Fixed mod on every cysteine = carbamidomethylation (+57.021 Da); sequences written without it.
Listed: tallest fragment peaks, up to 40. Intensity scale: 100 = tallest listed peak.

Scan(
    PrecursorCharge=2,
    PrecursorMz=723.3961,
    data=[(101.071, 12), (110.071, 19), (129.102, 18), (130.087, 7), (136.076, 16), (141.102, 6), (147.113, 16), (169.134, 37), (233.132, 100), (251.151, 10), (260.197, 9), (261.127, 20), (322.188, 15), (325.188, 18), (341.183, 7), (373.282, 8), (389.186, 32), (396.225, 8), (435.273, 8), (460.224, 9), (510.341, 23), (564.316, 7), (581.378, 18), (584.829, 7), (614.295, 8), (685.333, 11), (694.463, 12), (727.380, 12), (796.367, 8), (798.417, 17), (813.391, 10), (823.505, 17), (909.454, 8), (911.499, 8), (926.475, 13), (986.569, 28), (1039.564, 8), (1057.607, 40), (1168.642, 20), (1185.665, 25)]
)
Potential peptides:
  M[+15.9949]IQAYEIAHLIK (0.99)
Mods: oxidation on M1
Chemical formula: C66H108N16O18S
Calculated mass: 1444.7748 Da
Error: +2.0 ppm
Matched intensity: 76%
Backbone bonds with an ion: 10 of 11
Neutral mass: 1444.778 Da
Order not shown by the fragments: M1-I2
Fragment assignments: 101.071 Q immonium; 110.071 H immonium; 129.102 y1-H2O; 130.087 y1-NH3; 136.076 Y immonium; 147.113 y1; 233.132 a2; 251.151 internal HL; 260.197 y2; 261.127 b2; 322.188 internal IAH; 325.188 b3-CH4SO; 373.282 y3; 389.186 b3; 396.225 b4-CH4SO; 435.273 internal IAHL; 460.224 b4; 510.341 y4; 581.378 y5; 584.829 y10-NH3^2; 694.463 y6; 823.505 y7; 986.569 y8; 1057.607 y9; 1168.642 y10-NH3; 1185.665 y10

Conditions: Origin (species): Borreliella burgdorferi.